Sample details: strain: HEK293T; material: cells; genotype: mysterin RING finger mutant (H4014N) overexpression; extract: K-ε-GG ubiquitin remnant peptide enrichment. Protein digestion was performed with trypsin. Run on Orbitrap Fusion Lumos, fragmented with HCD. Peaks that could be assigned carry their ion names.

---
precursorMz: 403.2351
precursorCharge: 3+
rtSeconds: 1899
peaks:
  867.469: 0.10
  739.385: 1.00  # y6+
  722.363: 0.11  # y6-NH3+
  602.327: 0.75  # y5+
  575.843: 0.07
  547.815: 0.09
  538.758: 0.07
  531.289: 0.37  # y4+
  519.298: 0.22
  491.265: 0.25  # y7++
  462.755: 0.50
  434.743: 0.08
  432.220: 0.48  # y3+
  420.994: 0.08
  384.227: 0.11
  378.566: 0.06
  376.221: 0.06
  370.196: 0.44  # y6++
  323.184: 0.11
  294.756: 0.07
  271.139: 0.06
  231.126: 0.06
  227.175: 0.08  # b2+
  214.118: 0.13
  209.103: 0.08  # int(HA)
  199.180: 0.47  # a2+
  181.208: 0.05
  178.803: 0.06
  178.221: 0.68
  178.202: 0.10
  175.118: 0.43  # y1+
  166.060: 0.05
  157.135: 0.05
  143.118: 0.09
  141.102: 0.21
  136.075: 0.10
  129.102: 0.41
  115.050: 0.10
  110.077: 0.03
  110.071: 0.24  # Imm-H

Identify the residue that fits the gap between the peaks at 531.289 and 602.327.
Here the gap is 71.038, a match for alanine (A) with its residue mass of 71.037.

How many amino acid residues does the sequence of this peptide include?
Number of residues: 9.

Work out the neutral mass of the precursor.
First m/z − 1.00728, then × 3: 1206.683 Da.

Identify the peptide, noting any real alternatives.
1) LIK(gg)HAVQER (confidence 99%)

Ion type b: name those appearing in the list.
b2.

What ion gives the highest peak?
That peak, m/z 739.385, is y6+: the last 6 residues (HAVQER), charge 1+.

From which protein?
116 kDa U5 small nuclear ribonucleoprotein component (EFTUD2, Q15029), residues 242 to 250.

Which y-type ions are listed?
y1, y3, y4, y5, y6 and y7.